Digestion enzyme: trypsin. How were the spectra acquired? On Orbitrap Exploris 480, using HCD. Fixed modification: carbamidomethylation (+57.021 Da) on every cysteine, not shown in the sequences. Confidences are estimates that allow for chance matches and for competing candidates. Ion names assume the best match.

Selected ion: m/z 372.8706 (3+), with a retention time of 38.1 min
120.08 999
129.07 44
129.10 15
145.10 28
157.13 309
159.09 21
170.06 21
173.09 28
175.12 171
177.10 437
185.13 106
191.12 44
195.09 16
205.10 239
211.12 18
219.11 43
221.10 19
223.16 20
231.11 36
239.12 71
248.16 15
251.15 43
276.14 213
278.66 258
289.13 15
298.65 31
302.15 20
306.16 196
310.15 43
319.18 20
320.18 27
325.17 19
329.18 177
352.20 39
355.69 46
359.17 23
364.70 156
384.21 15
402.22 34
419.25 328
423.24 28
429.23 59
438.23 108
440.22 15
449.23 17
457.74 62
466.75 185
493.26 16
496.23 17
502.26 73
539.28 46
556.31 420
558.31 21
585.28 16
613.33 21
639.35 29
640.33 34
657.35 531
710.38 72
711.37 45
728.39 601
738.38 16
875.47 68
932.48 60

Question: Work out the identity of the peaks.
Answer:
120.08 immonium F
129.07 int. AG
145.10 int. AT-CO
157.13 a2
173.09 int. AT
175.12 y1
177.10 int. GF-CO
185.13 b2
191.12 int. FA-CO
205.10 int. GF
211.12 int. TH-CO
219.11 int. FA
221.10 int. TH-H2O
223.16 int. HL-CO
239.12 int. TH
251.15 int. HL
276.14 int. AGF
278.66 y4++
289.13 y2-NH3
306.16 y2
310.15 int. ATH
320.18 y5-H2O++
329.18 y5++
352.20 int. THL
355.69 y6-H2O++
364.70 y6++
402.22 y3-NH3
419.25 y3
423.24 int. ATHL
429.23 y7-H2O++
438.23 y7++
457.74 y8-H2O++
466.75 y8++
493.26 y9-H2O++
502.26 y9++
539.28 y4-NH3
556.31 y4
639.35 y5-H2O
640.33 y5-NH3
657.35 y5
710.38 y6-H2O
728.39 y6
875.47 y7
932.48 y8

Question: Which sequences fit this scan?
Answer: IAGFATHLMR - 99%